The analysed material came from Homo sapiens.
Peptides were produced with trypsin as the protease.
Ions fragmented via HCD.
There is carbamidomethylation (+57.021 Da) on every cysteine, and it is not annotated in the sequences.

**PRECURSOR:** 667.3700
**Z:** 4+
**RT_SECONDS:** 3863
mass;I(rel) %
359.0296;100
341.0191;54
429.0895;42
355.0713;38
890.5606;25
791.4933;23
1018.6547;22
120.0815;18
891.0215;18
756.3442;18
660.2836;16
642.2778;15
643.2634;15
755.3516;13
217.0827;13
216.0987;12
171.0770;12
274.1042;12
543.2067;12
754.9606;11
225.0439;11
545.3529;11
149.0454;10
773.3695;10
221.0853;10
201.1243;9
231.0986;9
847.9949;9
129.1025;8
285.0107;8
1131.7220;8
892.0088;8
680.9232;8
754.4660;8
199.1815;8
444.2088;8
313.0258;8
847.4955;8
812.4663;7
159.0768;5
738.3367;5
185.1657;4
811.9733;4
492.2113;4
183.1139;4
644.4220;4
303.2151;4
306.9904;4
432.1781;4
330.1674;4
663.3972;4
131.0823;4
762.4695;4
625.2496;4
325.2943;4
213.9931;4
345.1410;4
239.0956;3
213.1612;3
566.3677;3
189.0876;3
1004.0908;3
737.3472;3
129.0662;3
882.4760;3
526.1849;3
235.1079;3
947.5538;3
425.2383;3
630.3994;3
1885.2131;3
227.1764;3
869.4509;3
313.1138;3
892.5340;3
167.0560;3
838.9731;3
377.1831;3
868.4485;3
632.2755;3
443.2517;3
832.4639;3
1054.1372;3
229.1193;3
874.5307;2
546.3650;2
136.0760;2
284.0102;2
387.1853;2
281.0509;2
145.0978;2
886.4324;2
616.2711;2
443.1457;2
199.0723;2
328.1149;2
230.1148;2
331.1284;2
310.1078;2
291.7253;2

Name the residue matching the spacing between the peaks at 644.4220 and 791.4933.
It works out to 147.0713, which fits phenylalanine (F) (residue mass 147.0684).

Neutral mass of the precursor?
Computed: 2665.451 Da. Method: (m/z − 1.00728) × 4.

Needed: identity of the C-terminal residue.
Lysine (K).

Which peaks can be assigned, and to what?
303.2151 -> y2, 545.3529 -> y4, 644.4220 -> y5, 791.4933 -> y6, 890.5606 -> y7, 1018.6547 -> y8, 1131.7220 -> y9, 566.3677 -> y9^2, 630.3994 -> y11^2, 680.9232 -> y12^2, 754.4660 -> y13^2, 811.9733 -> y14^2, 847.4955 -> y15^2, 891.0215 -> y16^2, 947.5538 -> y17^2, 1004.0908 -> y18^2, 217.0827 -> b2, 331.1284 -> b3, 432.1781 -> b4, 660.2836 -> b6, 773.3695 -> b7, 129.1025 -> y1-18, 838.9731 -> y15-17^2, 199.0723 -> b2-18, 313.1138 -> b3-18, 543.2067 -> b5-18, 642.2778 -> b6-18, 643.2634 -> b6-17, 755.3516 -> b7-18, 756.3442 -> b7-17, 868.4485 -> b8-18, 189.0876 -> a2, 230.1148 -> internal-TGA, 274.1042 -> internal-SAD, 330.1674 -> internal-TEV, 345.1410 -> internal-NTE, 377.1831 -> internal-FTGA, 387.1853 -> internal-LSAD, 443.2517 -> internal-TEVL, 444.2088 -> internal-NTEV, 120.0815 -> immonium F, 847.9949 -> y15^2+i, 869.4509 -> b8-18+i

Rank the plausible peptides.
TDNTEVLLSADFTGAIKVFVNKRK
Match confidence: 0.99

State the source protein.
WD repeat-containing protein 44 (WDR44, Q5JSH3), residues 887 to 910.

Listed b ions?
b2, b3, b4, b6 and b7.

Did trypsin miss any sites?
3 missed, following K17, K22 and R23.

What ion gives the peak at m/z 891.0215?
That's y16^2 at m/z 891.0215, in other words the last 16 residues (SADFTGAIKVFVNKRK), charge 2+.